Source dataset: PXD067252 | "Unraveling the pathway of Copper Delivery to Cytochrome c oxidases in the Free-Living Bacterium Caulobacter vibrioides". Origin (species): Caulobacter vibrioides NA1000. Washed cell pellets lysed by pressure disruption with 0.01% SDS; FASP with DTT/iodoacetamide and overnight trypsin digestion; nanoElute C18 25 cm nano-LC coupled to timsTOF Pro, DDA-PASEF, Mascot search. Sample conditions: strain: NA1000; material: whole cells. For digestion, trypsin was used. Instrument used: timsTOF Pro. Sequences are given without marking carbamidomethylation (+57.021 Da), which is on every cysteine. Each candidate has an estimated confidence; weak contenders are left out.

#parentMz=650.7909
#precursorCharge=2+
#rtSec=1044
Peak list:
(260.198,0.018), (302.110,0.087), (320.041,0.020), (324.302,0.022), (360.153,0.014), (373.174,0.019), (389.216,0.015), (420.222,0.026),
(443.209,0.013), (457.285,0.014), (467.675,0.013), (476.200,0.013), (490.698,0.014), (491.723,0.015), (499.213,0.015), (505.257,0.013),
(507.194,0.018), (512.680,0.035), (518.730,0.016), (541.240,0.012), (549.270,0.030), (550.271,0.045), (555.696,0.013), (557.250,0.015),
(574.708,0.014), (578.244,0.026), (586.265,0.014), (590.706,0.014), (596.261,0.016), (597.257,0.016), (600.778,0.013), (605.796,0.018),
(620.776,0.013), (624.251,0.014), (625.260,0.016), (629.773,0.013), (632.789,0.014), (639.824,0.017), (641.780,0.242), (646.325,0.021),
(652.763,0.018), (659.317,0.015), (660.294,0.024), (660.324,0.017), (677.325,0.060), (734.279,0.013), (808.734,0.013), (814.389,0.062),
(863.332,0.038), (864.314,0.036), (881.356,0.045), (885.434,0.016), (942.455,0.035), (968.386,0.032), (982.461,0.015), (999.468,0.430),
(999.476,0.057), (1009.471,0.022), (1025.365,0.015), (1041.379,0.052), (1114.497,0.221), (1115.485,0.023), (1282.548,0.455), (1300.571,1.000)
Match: WDGGAHQECIK
Confidence in the match: confident
Next best: none found
Elemental formula: C55H81N17O18S | Calculated monoisotopic mass: 1299.5666 Da | Error: +0.5 ppm | Protein: Uncharacterized protein (CCNA_00111, A0A0H3C3T1) | Location: 59-69 | Organism: Caulobacter vibrioides | Neutral mass: 1299.567 Da | Stretches of unproven order: I10-K11
Assignments:
  260.198 y2
  420.222 y3
  549.270 y4
  677.325 y5
  814.389 y6
  885.434 y7
  443.209 y7^2+
  942.455 y8
  999.468 y9
  1114.497 y10
  302.110 b2
  624.251 b6
  881.356 b8
  1041.379 b9
  659.317 y5-H2O
  660.294 y5-NH3
  491.723 y9-NH3^2+
  863.332 b8-H2O
  864.314 b8-NH3
  512.680 b9-NH3^2+
  596.261 a6
  641.780 prec-H2O^2+
  1300.571 prec